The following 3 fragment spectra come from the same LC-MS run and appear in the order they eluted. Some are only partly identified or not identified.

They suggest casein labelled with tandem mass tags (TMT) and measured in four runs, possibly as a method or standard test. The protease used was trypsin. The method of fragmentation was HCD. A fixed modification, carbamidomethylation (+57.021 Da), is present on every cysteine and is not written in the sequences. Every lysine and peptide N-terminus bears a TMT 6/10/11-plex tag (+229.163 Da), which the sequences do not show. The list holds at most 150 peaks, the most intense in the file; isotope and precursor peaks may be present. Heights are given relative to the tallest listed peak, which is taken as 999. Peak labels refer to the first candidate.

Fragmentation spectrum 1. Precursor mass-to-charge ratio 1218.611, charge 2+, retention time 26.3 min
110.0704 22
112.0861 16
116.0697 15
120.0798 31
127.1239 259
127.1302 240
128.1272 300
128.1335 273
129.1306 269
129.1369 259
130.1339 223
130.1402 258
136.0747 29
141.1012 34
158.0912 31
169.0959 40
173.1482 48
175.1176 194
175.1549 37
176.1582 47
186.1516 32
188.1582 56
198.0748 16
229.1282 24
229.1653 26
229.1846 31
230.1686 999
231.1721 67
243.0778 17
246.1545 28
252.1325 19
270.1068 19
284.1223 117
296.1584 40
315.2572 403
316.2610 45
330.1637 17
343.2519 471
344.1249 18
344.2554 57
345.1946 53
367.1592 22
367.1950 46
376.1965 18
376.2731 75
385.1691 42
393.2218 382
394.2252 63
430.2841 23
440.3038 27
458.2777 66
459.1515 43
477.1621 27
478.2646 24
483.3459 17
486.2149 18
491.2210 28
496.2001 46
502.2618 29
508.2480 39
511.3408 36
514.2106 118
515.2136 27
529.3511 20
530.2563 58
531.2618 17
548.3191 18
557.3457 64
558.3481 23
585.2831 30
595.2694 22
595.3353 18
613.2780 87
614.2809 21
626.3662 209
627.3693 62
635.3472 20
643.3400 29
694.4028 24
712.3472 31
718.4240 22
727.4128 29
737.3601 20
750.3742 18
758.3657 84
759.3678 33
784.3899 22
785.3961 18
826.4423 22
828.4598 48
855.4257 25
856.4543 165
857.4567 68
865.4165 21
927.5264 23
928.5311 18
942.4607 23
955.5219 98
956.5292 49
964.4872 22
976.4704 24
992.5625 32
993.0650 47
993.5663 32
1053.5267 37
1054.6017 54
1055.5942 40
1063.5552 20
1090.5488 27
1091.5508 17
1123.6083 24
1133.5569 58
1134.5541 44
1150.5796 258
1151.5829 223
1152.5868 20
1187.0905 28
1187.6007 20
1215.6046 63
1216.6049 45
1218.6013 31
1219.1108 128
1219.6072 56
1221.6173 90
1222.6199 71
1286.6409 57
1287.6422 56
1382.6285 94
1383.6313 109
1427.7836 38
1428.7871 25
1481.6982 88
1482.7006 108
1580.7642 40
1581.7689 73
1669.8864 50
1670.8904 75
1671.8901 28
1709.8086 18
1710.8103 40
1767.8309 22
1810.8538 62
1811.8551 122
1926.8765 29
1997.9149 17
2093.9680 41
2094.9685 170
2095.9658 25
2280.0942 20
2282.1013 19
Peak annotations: no ion series assigned
Putative IDs: unknown
Neutral mass: 2435.207 Da

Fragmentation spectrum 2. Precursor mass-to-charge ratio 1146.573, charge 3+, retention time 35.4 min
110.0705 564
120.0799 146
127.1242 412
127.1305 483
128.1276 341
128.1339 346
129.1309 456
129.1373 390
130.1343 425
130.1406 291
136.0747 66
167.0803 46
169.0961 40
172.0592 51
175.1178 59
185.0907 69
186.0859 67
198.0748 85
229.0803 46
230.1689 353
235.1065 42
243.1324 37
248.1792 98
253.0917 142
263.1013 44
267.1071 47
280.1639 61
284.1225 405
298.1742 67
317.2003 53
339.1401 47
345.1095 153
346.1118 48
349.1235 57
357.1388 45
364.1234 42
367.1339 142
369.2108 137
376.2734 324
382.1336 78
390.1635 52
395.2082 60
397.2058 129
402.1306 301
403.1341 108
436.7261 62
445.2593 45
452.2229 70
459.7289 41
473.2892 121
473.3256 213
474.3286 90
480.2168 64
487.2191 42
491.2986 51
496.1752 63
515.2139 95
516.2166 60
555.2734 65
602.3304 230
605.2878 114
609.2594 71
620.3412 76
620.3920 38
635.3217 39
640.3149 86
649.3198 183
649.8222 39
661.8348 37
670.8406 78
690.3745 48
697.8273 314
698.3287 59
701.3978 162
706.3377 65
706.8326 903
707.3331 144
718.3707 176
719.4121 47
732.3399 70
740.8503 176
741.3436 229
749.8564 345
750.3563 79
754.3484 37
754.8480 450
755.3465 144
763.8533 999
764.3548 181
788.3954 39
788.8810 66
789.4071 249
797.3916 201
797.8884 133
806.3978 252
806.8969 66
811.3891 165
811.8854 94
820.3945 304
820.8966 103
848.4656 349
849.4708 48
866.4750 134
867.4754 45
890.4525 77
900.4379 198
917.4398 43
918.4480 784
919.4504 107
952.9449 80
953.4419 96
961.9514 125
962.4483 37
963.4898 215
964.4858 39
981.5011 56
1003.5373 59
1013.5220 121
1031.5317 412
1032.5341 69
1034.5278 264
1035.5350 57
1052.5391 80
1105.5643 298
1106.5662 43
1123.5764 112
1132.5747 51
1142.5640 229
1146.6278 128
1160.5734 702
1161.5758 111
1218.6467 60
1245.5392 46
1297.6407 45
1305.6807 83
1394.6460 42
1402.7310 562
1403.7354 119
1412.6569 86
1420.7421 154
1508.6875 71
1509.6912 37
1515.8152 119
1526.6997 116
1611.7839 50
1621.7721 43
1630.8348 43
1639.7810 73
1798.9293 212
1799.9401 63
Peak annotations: no ion series assigned
Putative IDs: none found
Neutral mass: 3436.697 Da

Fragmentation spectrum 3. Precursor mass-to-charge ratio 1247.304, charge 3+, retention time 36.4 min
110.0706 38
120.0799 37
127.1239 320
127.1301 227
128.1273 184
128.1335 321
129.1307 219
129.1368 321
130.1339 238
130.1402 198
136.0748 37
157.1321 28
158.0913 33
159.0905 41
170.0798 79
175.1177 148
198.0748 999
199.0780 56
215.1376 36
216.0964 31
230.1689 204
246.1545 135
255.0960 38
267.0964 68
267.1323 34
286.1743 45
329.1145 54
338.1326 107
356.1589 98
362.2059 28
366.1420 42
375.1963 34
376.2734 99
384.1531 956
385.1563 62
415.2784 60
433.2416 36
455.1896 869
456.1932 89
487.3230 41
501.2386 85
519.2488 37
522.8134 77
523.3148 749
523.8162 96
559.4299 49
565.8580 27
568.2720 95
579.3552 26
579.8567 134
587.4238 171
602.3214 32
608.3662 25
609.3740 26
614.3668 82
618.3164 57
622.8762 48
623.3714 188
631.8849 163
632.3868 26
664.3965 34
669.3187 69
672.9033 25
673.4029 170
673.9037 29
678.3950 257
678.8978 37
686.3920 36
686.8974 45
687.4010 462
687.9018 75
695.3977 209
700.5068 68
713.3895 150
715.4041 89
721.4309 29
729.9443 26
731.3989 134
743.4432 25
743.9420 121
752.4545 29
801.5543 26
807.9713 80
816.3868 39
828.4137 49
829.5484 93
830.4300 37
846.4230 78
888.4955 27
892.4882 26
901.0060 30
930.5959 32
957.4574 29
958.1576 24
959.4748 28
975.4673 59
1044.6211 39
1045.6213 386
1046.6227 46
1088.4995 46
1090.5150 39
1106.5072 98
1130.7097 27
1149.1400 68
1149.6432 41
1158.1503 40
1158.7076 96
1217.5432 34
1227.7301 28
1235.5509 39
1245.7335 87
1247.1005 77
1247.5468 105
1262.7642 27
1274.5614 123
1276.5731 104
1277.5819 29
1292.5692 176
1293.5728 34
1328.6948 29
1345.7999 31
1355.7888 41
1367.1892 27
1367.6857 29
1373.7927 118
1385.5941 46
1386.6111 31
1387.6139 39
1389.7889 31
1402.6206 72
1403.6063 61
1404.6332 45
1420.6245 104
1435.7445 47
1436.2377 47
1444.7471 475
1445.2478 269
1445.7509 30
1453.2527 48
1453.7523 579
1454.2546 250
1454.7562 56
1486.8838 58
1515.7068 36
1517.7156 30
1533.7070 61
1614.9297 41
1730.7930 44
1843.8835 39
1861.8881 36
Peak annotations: b5²⁺ (523.3148) | b8²⁺ (687.4010) | b5 (1045.6213) | reporter ion (128.1335) | reporter ion (129.1368) | reporter ion (127.1239) | b8-H2O²⁺ (678.3950) | reporter ion (130.1339) | reporter ion (127.1301) | reporter ion (129.1307) | tag ion (230.1689) | reporter ion (130.1402) | b7²⁺ (623.3714) | reporter ion (128.1273) | b1 (587.4238) | b6²⁺ (579.8567) | b8 (1373.7927) | y1 (376.2734) | b6 (1158.7076) | b5²⁺+i (523.8162) | b3 (829.5484) | b7-H2O²⁺ (614.3668) | b8²⁺+i (687.9018) | b2 (700.5068) | b3²⁺ (415.2784) | a1 (559.4299) | b5+i (1046.6227) | b8-H2O (1355.7888) | b8-H2O²⁺+i (678.8978) | b4 (930.5959) | a8 (1345.7999) | b7-H2O (1227.7301) | a6 (1130.7097) | a3 (801.5543)
Putative IDs:
1. KLETDISQMQGEM[Oxidation]EDILQEARNAEEK with an M+1 precursor (0.55)
2. KLETDISQM[Oxidation]QGEMEDILQEARNAEEK with an M+1 precursor (0.20)
Neutral mass: 3738.890 Da (M+1 peak)